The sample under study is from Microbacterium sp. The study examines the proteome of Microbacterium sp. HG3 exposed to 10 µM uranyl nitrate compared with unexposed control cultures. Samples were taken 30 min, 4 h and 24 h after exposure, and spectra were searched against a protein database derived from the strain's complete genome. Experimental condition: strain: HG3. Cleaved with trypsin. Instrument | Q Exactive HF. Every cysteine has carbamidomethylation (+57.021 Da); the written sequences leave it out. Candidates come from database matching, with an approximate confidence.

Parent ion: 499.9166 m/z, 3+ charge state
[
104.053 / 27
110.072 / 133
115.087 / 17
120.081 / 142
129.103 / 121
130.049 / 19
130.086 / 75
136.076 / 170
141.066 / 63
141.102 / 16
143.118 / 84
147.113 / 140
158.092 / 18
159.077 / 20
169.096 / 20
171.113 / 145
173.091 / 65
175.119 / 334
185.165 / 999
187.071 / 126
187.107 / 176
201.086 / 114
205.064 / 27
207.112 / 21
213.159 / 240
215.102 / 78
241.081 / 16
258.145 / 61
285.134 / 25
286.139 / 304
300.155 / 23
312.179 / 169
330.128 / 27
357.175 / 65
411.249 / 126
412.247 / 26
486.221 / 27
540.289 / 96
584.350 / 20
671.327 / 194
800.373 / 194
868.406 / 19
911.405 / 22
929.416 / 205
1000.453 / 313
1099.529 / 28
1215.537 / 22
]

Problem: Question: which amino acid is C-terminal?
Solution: Arginine (R)

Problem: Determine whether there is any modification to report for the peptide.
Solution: No, none to report.

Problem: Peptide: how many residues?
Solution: Residues: 13.

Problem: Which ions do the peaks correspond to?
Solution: 185.17 a2, 175.12 y1, 1000.45 y8, 286.14 int. VAD, 213.16 b2, 929.42 y7, 800.37 y6, 671.33 y5, 187.11 int. DV-CO, 312.18 y2, 171.11 int. VA, 110.07 H immonium, 411.25 y3, 187.07 int. AD, 201.09 int. AE, 540.29 y4, 143.12 int. VA-CO, 215.10 int. DV, 173.09 int. AE-CO, 357.18 int. ADVA, 1099.53 y9, 330.13 int. AEE, 104.05 M immonium, 300.16 int. VAE, 911.41 y7-H2O, 159.08 int. AD-CO, 158.09 y1-NH3

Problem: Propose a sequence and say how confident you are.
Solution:
#1 LVADVAEEMEVHR, 99%

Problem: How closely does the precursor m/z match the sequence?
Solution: With a calculated m/z of 499.9171, the error comes to -0.9 ppm.

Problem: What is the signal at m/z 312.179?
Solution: m/z 312.179 corresponds to y2, i.e. the last 2 residues (HR), charge 1+.

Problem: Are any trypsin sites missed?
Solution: None present.